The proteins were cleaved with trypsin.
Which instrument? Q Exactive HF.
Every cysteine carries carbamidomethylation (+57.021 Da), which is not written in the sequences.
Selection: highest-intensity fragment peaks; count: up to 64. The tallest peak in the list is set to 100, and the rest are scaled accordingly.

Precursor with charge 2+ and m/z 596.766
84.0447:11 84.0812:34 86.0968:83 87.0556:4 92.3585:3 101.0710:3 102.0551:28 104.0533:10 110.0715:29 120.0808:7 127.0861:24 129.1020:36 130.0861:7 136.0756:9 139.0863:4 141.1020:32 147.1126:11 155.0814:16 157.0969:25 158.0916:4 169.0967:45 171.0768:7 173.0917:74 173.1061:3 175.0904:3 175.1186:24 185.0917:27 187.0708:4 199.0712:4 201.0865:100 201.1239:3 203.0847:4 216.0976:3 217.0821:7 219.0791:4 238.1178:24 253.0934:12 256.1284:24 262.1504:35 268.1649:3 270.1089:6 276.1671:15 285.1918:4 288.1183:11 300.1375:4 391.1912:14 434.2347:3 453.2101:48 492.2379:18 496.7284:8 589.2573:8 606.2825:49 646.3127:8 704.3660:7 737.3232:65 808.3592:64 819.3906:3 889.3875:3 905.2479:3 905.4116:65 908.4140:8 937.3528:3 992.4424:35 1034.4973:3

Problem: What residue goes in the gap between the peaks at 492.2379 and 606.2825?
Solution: Gap 114.0446: asparagine (N), residue mass 114.0429.

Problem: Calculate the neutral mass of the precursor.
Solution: It is 1191.517 Da, since (m/z − 1.00728) × 2 gives that value.

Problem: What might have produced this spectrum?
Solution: AESPAMNTESR
How sure: confident
Next best: -

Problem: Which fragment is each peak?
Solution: 201.0865 is b2, 173.0917 is a2, 737.3232 is y6, 905.4116 is y8, 808.3592 is y7, 606.2825 is y5, 453.2101 is y8²⁺, 169.0967 is PA internal, 992.4424 is y9, 262.1504 is y2, 141.1020 is PA-CO internal, 102.0551 is immonium E, 185.0917 is SP internal, 157.0969 is SP-CO internal, 175.1186 is y1, 256.1284 is SPA internal, 238.1178 is SPA-H2O internal, 492.2379 is y4, 391.1912 is y3, 84.0447 is immonium E-H2O, 288.1183 is b3, 104.0533 is immonium M, 496.7284 is y9²⁺, 589.2573 is y5-NH3, 217.0821 is ES internal, 270.1089 is b3-H2O, 158.0916 is y1-NH3, 199.0712 is ES-H2O internal, 300.1375 is PAM internal, 87.0556 is immonium N, 203.0847 is AM internal, 216.0976 is NT internal, 175.0904 is AM-CO internal

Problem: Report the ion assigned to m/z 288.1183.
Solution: It is b3 at m/z 288.1183: the first 3 residues (AES), charge 1+.

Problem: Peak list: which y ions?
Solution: y1, y2, y3, y4, y5, y6, y7, y8 and y9.